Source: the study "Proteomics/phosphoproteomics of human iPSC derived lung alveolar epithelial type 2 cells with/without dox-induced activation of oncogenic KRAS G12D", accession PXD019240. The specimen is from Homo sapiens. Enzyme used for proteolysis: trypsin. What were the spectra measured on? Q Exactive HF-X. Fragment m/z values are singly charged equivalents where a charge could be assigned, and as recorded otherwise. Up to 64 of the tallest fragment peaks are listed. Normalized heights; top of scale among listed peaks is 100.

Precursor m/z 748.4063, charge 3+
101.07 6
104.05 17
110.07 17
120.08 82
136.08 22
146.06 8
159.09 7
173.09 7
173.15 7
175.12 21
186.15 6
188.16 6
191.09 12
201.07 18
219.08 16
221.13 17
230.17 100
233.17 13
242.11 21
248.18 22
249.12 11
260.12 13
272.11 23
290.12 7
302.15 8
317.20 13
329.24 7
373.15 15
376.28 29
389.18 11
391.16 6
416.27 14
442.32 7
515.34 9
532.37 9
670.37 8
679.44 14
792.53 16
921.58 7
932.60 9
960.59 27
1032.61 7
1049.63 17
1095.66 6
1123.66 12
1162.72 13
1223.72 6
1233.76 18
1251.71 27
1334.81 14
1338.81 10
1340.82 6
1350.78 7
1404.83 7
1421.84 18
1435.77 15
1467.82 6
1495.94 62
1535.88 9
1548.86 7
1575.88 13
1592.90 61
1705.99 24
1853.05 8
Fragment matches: {"101.07": "immonium Q", "104.05": "immonium M", "120.08": "immonium F", "173.09": "internal-AT", "175.12": "y1", "191.09": "a2", "201.07": "b2-H2O", "219.08": "b2", "221.13": "internal-TF-CO", "230.17": "intact tag", "242.11": "internal-SAT-H2O", "249.12": "internal-TF", "260.12": "internal-SAT", "272.11": "b3-H2O", "290.12": "b3", "373.15": "b4-H2O", "391.16": "b4", "792.53": "y4", "921.58": "y5", "1032.61": "y6-NH3", "1049.63": "y6", "1162.72": "y7", "1233.76": "y8", "1334.81": "y9", "1421.84": "y10", "1535.88": "y11", "1575.88": "y12-NH3", "1592.90": "y12", "1705.99": "y13", "1853.05": "y14"}
Interpretation: MSATFIGNSTAIQELFK[TMT6plex]R, 0.99
Modified residues: a TMT 6/10/11-plex tag on K17 | Share of listed intensity explained: 58% | Cleavages seen: 14 of 17 | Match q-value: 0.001 | Measured neutral mass: 2242.197 Da